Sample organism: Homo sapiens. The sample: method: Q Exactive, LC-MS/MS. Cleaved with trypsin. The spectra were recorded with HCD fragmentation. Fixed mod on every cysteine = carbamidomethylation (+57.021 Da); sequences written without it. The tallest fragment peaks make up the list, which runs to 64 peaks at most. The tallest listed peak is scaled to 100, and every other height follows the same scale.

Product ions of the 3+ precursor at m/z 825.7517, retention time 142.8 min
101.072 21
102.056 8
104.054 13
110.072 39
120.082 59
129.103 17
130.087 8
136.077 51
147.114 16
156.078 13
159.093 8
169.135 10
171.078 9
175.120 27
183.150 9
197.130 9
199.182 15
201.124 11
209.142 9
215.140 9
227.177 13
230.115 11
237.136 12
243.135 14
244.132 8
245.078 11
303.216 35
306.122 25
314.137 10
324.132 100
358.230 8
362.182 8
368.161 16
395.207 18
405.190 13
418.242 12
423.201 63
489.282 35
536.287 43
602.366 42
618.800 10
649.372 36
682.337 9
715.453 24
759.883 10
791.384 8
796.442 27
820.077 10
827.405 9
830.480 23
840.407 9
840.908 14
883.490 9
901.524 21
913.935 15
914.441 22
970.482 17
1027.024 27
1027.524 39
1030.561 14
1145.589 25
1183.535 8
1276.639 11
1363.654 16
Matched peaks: y1 +K 147.114; y2 +R 303.216; y3 +D 418.242; y4 +A 489.282; y5 +L 602.366; y6 +I 715.453; y6^2+ 358.230; y7 +D 830.480; y8 +A 901.524; y9 +E 1030.561; y10 +D 1145.589; y11 +M 1276.639; y12 +S 1363.654; y12^2+ 682.337; y15^2+ +STQ 840.407; y16^2+ +F 913.935; y17^2+ +L 970.482; y18^2+ +I 1027.024; b3 +ADH 324.132; b4 +V 423.201; b5 +I 536.287; b6 +L 649.372; b7 +F 796.442; y1-18 129.103; y1-17 130.087; b3-18 306.122; b4-18 405.190; a4 395.207; parent-17^3+ 820.077; internal IL-28 199.182; internal HV-28 209.142; internal IL 227.177; internal TQ 230.115; internal HV 237.136; internal DE 245.078; immonium Q 101.072; immonium E 102.056; immonium M 104.054; immonium H 110.072; immonium F 120.082; y15^2+ isotope 840.908; y16^2+ isotope 914.441; y18^2+ isotope 1027.524
Sequence: ADHVILFSTQSMDEADILADRK (0.99)
Molecular formula: C106H171N29O37S; Theoretical neutral mass: 2474.2111 Da; Bonds covered: 17 of 21; From protein: ATP-binding cassette sub-family A member 6 (ABCA6, Q8N139); Order taken from the database: A1-H3, S8-Q10